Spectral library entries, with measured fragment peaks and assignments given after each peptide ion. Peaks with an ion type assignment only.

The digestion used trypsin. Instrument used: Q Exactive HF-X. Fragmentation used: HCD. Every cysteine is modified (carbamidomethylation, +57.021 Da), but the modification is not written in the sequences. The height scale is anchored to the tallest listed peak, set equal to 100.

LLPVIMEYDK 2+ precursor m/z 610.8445
129.104	36	y1-18
130.088	8	y1-17
136.078	15	imm(Y)
147.115	15	y1
199.183	100	a2
227.179	32	b2
262.143	8	y2
310.217	17	int LPV
425.210	14	y3
497.756	82	y8(2+)
554.248	12	y4
570.302	8	int PVIME
685.295	35	y5
798.380	89	y6
897.448	24	y7
959.538	10	b8
994.506	61	y8
Certainty: almost certain

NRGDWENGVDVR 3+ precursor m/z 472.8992
102.057	52	imm(E)
159.094	26	imm(W)
175.121	77	y1
274.191	100	y2
389.219	43	y3
443.208	56	b4
545.311	33	y5
629.284	58	b5
642.326	26	y6-17
659.357	37	y6
758.331	25	b6
Certainty: almost certain